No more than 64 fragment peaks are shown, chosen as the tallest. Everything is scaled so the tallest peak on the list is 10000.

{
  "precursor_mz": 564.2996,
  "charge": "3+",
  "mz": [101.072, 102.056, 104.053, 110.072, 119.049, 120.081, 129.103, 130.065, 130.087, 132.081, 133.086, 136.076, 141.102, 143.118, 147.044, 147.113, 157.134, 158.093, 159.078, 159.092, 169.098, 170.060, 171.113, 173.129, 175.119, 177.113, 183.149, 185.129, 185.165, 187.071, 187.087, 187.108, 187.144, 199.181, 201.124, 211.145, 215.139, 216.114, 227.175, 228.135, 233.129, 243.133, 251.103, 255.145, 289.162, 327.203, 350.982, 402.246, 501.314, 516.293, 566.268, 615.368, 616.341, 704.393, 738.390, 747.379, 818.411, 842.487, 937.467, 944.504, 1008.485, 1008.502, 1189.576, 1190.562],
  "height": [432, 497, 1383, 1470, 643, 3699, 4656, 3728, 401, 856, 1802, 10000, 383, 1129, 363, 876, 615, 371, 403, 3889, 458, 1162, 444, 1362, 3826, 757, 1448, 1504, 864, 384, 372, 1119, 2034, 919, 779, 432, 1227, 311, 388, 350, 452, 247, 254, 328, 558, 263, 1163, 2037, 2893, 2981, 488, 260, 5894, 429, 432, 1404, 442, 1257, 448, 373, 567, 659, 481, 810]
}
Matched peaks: y1 (175.119); y2 (289.162); y3 (402.246); y4 (501.314); y5 (616.341); y6 (747.379); y7 (818.411); y10 (1189.576); b8 (944.504); b10 (1190.562); y1-NH3 (158.093); a2 (233.129); int. VLN (327.203); imm E (102.056); imm M (104.053); imm Y (136.076)
Ranking:
#1 YPIKLEEAMDVLNR (almost certain, 99%)
Elemental formula: C75H123N19O23S
Calculated monoisotopic mass: 1689.8760 Da
Mass error: +0.6 ppm
Explained intensity: 38%
Cleavages seen: 8 of 13
Source protein: Inosine-5'-monophosphate dehydrogenase (P50098)
Protein positions: 184-197
Measured neutral mass: 1689.877 Da

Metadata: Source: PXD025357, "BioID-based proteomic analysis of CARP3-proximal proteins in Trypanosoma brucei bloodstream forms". Sample organism: Trypanosoma brucei. Sample conditions: material: cells; time: bloodstream form. The peptides result from digestion with trypsin. Source instrument: Q Exactive. Peaks come from MaxQuant's processed lists, in which most multiply charged fragments are given as 1+.